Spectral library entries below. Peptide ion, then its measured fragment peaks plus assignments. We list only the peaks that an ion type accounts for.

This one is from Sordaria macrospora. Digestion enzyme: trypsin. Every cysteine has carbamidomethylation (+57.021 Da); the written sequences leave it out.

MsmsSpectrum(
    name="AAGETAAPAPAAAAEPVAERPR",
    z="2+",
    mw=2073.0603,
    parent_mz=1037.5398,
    MZ=[169.097,175.119,240.134,272.171,288.120,329.148,412.184,428.272,430.196,479.264,483.218,501.231,554.258,572.268,667.864,669.326,722.349,740.359,751.910,787.426,807.447,824.473,873.470,936.489,1007.519,1024.546,1149.592,1166.623,1250.596,1317.693,1334.722,1335.725,1485.781,1502.809,1503.812,1556.819],
    intensity=[7,6,6,25,8,8,10,38,11,7,23,30,33,33,8,9,10,15,23,15,23,100,20,6,13,7,8,12,23,35,33,37,68,84,96,8],
    assignment=["int. AP","y1+","int. AAP","y2+","int. GET","b4+","b5-H2O+","y3+","b5+","int. PAPAAA","b6-H2O+","b6+","b7-H2O+","b7+","y13++","b8+","b9-H2O+","b9+","y15++","y16++","y7-NH3+","y7+","y18++","y8-NH3+","y9-NH3+","y9+","y11-NH3+","y11+","b15+","y13-NH3+","y13+","y13+ iso1","y15-NH3+","y15+","y15+ iso1","y16-NH3+"]
)
Certainty: near certain, 99%

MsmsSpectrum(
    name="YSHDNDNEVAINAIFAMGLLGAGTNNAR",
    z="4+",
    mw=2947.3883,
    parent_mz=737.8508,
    MZ=[227.176,228.134,299.171,360.195,370.209,474.242,573.224,575.289,615.282,632.311,703.349,713.809,732.254,742.357,760.369,778.851,846.296,873.456,958.320,975.343,986.529,1043.562,1057.389,1074.401,1128.417,1145.450,1156.604,1174.581,1245.619,1258.533,1392.695,1443.598],
    intensity=[1,2,10,1,6,7,3,9,2,42,19,2,4,9,100,1,2,23,2,41,2,12,1,20,1,17,2,10,3,3,9,23],
    assignment=["int. LL","int. IN","int. AIN","y3+","int. AINA","y4+","b10++","y5+","y6-NH3+","y6+","y7+","b13-NH3++","b6+","y8-H2O+","y8+","b14++","b7+","y9+","b8-NH3+","b8+","y10+","y11+","b9-NH3+","b9+","b10-NH3+","b10+","y12-H2O+","y12+","y13+","b11+","y14+","b13+"]
)
Certainty: very likely, 90%

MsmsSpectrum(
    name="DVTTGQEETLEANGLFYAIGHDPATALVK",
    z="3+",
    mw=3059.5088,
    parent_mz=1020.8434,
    MZ=[215.102,215.138,246.180,258.107,287.134,298.139,316.150,359.265,388.182,399.189,416.177,430.302,456.210,584.262,602.274,699.439,713.300,731.320,814.460,860.372,893.986,929.487,951.520,1008.548,1050.547,1101.075,1121.629,1192.668,1221.597,1322.664,1355.732,1502.784,1672.888,1857.979,1987.027,2313.151,2330.195],
    intensity=[40,4,15,5,11,26,15,9,11,35,5,6,12,5,10,96,6,6,15,4,5,19,27,100,13,6,34,26,16,5,60,27,11,9,59,16,44],
    assignment=["b2+","int. TL","y2+","int. QE","int. TGQ","b3-H2O+","b3+","y3+","int. TTGQ","b4-H2O+","int. TGQE","y4+","b5-H2O+","b6-H2O+","b6+","y7+","b7-H2O+","b7+","y8+","b8+","y17++","y18++","y9+","y10+","y20++","y21++","y11+","y12+","y23-NH3++","y25++","y13+","y14+","y16+","y18+","y19+","y22-NH3+","y22+"]
)
Certainty: near certain, 99%